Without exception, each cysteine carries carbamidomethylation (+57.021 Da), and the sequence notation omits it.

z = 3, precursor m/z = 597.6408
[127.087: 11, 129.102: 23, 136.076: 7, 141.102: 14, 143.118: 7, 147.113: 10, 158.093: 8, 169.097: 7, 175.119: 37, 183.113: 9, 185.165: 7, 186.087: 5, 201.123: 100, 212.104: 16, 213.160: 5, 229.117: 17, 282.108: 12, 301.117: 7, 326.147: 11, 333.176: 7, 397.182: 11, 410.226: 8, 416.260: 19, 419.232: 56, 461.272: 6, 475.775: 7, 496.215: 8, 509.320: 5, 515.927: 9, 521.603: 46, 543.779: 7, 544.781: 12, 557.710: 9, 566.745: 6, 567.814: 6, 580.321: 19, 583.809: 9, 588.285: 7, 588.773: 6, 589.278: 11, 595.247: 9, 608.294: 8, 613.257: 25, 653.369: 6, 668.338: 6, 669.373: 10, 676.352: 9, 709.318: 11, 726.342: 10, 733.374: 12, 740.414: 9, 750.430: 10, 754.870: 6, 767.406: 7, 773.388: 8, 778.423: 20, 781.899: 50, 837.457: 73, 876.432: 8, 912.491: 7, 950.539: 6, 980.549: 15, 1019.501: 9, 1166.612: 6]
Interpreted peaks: 147.113 = y1, 333.176 = y3, 461.272 = y4, 669.373 = y6, 837.457 = y8, 419.232 = y8++, 950.539 = y9, 475.775 = y9++, 1166.612 = y11, 583.809 = y11++, 676.352 = y13++, 733.374 = y14++, 781.899 = y15++, 521.603 = y15+++, 229.117 = b2, 129.102 = y1-H2O, 580.321 = y5-H2O, 410.226 = y8-H2O++, 773.388 = y15-NH3++, 201.123 = a2, 141.102 = int. PA-CO, 158.093 = int. NA-CO, 169.097 = int. PA, 186.087 = int. NA, 212.104 = int. PN, 326.147 = int. PNN, 397.182 = int. PNNA, 613.257 = int. PNNASE
Best hit: DLPNNASEIPAAHKGEK (near certain, 99%)
Precursor mass error: +2.6 ppm; Matched intensity: 63%; Cleavages seen: 10 of 16; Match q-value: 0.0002; Observed mass: 1789.901 Da

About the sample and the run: Digest: trypsin. Acquired on Q Exactive with HCD.